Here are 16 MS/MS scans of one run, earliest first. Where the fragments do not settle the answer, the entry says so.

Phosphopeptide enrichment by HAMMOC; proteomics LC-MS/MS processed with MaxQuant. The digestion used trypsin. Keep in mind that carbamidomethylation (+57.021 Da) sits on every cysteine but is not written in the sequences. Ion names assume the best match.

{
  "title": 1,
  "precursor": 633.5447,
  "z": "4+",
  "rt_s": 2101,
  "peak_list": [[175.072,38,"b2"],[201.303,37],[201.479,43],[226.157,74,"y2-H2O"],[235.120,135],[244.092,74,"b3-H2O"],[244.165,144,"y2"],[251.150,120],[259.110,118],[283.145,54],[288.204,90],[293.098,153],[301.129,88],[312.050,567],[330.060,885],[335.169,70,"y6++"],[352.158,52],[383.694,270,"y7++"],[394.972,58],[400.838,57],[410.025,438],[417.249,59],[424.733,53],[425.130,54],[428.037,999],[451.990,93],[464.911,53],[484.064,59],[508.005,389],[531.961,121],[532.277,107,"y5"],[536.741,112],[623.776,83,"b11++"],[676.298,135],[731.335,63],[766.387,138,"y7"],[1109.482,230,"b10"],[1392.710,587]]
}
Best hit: SSSFNTDRVDHIYQDPHSSNPK (prob. 90%)

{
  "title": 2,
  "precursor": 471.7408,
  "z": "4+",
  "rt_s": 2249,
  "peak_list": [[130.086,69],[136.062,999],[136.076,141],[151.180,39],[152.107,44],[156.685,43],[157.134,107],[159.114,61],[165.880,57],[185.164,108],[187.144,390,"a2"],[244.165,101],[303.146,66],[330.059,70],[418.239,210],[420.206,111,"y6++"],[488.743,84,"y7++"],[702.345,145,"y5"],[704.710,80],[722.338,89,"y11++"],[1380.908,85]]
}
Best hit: ITILHTNDHHGHFWR (prob. 90%)

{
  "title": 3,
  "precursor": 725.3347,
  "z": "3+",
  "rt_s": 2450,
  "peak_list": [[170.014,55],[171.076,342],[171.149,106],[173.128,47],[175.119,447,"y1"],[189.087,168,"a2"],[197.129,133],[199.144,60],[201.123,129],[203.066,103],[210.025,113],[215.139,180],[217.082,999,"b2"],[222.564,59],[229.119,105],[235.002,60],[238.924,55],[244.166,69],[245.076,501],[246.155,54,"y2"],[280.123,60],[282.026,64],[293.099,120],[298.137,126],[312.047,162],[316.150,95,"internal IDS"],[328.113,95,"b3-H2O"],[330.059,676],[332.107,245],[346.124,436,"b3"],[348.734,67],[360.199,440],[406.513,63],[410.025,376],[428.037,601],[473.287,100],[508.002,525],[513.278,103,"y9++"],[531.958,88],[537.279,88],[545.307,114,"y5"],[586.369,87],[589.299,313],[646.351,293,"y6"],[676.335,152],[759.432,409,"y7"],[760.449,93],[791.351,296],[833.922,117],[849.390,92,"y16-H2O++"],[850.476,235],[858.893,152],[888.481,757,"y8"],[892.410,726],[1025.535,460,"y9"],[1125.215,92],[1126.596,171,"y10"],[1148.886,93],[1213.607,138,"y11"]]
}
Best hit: TDEIDSDANSTHELTAEVAR (prob. 99%)

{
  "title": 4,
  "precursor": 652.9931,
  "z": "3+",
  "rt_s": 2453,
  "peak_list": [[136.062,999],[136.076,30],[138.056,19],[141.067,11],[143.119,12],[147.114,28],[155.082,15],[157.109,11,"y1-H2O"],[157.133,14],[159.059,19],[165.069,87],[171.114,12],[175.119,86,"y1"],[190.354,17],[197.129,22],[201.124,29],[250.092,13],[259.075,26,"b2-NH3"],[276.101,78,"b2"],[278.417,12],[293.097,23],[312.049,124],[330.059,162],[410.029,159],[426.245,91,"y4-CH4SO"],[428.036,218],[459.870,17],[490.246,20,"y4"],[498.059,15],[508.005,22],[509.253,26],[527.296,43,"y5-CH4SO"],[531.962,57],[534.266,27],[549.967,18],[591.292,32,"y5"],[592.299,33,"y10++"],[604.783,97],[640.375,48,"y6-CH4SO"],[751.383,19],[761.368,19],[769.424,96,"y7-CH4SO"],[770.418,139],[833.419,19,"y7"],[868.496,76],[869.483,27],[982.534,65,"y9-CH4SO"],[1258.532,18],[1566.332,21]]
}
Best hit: M(ox)QLNITGHNVEITPAM(ox)R (prob. 90%)

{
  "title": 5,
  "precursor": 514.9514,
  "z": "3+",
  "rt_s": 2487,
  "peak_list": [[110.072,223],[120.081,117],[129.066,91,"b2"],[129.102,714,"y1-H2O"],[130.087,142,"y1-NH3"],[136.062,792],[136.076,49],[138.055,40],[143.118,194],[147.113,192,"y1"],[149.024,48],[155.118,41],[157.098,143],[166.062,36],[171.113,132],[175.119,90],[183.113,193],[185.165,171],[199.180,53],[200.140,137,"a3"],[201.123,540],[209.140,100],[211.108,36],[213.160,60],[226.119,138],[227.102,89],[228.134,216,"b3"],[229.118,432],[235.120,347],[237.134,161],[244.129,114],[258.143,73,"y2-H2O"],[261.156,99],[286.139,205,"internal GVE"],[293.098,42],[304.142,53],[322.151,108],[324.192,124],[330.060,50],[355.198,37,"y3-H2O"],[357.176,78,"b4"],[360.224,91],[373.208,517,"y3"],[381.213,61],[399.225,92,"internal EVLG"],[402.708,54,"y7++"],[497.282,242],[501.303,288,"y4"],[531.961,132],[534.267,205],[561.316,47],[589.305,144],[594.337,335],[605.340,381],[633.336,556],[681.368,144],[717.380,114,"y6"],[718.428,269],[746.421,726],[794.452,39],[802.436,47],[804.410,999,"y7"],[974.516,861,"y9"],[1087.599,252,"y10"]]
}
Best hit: AGVEVLGISTDKPEK (prob. 99%)

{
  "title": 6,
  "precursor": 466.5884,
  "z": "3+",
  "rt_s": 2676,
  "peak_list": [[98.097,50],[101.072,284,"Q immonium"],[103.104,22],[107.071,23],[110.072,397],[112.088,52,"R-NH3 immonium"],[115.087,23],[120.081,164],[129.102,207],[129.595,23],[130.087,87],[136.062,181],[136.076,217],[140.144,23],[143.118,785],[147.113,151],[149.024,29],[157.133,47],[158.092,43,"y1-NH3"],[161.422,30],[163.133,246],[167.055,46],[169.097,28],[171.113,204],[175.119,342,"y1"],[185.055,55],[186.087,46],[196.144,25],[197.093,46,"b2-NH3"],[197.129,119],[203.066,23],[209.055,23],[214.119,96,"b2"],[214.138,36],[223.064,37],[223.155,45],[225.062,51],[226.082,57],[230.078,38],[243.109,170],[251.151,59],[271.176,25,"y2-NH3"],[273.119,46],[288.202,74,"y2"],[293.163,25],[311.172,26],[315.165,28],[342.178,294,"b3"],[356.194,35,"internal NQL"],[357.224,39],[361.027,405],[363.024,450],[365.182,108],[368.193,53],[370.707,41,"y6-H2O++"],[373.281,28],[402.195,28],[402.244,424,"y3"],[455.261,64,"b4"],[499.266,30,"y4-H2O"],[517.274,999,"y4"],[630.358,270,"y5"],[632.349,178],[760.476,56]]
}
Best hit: VNQLANQIDNLR (prob. 99%)

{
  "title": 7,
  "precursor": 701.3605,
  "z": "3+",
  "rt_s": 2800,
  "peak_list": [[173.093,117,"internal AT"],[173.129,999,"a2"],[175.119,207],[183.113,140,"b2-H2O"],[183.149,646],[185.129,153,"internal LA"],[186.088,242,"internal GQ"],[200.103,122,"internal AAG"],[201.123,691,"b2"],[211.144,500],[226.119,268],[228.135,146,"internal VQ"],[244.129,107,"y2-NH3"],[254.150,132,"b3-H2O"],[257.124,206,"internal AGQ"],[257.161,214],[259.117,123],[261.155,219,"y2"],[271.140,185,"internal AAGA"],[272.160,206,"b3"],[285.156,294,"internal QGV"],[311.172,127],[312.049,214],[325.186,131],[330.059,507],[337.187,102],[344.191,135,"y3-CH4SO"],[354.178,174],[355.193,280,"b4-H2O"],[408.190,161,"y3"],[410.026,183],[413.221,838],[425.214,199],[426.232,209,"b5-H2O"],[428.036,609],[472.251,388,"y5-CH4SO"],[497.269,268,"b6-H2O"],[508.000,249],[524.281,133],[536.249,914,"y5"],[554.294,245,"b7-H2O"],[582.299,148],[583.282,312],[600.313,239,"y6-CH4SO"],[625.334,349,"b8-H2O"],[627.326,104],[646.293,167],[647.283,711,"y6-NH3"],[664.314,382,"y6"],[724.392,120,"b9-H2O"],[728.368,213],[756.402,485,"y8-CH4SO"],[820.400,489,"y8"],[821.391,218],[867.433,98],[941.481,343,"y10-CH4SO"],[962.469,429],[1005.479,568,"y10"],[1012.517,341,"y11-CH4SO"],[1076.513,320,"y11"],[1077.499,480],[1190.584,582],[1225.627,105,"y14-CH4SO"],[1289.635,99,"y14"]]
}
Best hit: SLATAAGAVAGGVAGQGVQGAM(ox)NK (prob. 90%)

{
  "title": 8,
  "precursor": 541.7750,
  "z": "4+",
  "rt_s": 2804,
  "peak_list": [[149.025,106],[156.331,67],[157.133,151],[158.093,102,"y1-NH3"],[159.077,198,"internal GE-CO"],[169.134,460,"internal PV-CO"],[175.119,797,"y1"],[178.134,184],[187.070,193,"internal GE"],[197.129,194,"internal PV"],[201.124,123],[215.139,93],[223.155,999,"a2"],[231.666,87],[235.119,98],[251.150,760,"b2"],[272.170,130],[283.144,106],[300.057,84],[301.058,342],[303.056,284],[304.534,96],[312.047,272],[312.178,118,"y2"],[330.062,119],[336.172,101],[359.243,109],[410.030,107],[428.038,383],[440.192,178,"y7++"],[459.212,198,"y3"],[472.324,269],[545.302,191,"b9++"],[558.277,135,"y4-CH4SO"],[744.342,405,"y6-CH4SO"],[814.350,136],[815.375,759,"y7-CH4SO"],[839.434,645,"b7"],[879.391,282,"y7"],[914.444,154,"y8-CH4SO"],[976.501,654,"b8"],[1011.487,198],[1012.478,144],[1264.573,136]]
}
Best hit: HILAEFQHLPVAGEYM(ox)HR (prob. 90%)

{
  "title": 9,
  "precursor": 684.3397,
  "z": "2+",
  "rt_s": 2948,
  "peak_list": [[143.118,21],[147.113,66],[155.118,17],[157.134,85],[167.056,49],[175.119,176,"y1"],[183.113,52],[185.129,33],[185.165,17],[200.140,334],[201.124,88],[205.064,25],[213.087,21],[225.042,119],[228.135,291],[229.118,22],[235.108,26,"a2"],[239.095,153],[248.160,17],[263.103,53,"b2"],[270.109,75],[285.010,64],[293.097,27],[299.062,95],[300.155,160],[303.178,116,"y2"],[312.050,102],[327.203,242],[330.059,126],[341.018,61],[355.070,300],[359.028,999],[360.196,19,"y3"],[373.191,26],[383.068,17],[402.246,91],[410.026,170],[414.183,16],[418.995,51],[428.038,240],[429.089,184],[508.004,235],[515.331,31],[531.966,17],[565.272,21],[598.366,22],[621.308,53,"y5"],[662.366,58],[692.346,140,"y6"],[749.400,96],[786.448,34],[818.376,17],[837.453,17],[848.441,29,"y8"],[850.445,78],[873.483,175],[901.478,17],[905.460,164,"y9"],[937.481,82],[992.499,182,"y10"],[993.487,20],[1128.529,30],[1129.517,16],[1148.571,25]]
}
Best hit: FDLSGGVAFNGQR (prob. 90%)

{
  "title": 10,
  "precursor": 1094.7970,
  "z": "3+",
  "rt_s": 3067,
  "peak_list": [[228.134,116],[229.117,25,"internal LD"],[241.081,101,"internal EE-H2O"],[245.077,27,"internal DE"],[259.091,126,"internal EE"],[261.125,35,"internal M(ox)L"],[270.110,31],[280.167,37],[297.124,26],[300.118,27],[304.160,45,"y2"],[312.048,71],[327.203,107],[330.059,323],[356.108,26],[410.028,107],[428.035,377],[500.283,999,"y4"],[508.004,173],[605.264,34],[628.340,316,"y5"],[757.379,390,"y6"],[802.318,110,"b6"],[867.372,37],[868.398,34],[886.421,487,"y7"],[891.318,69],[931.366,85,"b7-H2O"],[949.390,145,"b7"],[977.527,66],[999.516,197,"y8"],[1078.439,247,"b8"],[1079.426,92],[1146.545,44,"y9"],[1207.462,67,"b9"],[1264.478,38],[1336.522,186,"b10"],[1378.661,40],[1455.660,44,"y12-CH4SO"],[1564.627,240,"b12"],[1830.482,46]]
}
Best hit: EREEEEFEEELDAQDEEM(ox)LEEQPVER (prob. 99%)

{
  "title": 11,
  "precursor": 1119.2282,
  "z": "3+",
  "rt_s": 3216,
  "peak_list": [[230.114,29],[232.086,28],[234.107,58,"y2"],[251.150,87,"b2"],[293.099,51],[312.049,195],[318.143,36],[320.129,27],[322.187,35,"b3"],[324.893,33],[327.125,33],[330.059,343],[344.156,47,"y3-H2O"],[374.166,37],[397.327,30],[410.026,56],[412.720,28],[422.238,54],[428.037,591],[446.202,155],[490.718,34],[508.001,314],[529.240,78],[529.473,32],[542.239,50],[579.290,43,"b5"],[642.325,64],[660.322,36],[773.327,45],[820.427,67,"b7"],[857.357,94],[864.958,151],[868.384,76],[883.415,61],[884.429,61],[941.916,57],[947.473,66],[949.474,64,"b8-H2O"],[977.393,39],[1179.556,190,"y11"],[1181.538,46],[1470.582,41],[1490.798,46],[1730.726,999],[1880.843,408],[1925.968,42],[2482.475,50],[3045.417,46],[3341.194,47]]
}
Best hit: LHAEQLQFGQAQTQQAAVQVPGYQTLGTQSQ (prob. 60%)

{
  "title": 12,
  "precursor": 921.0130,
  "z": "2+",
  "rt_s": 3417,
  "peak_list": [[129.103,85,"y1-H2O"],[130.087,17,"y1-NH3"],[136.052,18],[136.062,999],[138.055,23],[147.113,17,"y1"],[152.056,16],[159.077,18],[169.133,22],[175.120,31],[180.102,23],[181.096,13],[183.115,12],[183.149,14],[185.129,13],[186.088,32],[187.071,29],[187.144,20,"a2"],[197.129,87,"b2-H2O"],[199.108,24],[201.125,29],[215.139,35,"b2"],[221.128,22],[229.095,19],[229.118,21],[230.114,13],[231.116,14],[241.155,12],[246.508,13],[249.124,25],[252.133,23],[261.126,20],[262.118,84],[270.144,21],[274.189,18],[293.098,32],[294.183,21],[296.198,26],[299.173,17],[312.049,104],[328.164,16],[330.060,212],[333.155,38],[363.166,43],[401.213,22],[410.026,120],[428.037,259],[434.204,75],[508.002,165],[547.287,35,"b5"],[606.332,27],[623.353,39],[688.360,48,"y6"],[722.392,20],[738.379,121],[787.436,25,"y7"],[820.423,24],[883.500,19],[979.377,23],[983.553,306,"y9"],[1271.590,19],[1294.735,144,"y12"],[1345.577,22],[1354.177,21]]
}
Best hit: ITFNAPTIPVVNNVDVK (prob. 90%)

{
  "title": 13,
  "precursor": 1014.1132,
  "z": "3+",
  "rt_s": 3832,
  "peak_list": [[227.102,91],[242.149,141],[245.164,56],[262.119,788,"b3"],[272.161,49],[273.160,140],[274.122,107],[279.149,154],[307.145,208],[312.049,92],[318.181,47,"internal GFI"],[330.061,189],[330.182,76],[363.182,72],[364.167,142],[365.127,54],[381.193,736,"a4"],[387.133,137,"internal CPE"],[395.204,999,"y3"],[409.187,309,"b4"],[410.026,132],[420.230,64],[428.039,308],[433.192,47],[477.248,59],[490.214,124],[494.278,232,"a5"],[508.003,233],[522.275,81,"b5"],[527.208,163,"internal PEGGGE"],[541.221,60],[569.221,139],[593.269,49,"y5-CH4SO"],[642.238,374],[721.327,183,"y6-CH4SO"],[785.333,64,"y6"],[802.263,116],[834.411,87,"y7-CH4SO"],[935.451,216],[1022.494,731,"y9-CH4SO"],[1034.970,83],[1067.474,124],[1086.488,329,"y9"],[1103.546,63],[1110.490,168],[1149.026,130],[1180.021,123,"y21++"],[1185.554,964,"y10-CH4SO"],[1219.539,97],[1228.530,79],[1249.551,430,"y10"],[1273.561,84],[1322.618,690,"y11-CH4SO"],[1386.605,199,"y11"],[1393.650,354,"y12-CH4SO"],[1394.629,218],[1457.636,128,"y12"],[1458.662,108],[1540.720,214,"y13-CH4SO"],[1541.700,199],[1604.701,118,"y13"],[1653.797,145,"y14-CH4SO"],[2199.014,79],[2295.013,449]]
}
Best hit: GFGFICPEGGGEDIFAHYSTIQM(ox)DGYR (prob. 90%)

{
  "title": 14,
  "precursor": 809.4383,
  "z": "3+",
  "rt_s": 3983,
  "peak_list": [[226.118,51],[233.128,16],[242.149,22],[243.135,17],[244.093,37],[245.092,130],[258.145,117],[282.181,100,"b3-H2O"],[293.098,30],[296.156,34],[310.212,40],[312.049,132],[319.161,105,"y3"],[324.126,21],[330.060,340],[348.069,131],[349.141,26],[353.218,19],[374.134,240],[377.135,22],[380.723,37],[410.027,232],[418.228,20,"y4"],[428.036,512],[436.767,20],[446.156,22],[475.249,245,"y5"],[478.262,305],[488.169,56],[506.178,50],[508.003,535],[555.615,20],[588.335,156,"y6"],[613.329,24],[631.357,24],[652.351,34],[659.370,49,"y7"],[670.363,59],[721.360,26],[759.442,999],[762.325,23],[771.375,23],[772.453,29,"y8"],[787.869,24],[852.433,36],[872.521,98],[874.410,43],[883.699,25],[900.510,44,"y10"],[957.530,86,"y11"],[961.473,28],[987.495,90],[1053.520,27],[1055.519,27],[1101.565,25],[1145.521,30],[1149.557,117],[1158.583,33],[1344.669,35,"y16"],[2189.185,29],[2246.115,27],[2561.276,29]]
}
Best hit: LSVPVICTVIGEGGSGGALAIGVGDK (prob. 90%)

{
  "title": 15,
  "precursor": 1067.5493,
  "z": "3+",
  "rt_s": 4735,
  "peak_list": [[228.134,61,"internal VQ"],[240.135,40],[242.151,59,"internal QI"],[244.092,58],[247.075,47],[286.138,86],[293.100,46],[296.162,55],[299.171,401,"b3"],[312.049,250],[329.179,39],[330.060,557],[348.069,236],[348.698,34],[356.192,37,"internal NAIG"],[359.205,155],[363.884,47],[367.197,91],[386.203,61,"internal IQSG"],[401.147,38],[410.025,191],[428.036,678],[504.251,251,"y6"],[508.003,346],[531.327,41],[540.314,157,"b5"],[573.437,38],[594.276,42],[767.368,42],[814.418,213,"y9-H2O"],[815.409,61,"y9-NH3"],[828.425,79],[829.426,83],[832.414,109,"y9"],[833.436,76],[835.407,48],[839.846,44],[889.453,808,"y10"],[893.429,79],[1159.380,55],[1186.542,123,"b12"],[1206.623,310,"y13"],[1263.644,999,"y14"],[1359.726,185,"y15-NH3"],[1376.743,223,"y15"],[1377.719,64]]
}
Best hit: AVQIQSGDDSNAIGAIGGAVLGGFLGNTIGGGTGR (prob. 90%)

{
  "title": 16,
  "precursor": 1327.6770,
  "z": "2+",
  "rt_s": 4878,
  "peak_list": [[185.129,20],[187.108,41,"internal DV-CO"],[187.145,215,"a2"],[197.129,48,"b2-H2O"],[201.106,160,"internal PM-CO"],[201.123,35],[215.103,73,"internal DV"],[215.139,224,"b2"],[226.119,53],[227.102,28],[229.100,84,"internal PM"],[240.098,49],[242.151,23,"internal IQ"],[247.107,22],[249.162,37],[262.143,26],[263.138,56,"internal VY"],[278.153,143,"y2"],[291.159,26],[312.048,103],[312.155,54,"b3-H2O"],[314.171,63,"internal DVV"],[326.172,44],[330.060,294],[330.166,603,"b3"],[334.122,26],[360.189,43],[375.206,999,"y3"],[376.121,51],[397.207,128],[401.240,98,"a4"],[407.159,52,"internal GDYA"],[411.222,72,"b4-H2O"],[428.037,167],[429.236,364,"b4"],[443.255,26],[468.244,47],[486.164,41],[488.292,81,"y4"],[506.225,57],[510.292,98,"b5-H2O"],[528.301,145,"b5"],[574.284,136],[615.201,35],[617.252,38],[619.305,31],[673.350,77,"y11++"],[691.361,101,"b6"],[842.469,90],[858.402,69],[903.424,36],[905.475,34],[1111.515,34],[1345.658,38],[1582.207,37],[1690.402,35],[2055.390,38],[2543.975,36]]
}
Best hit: TLDVVYIGDYAVIQQMDELIPMK (prob. 90%)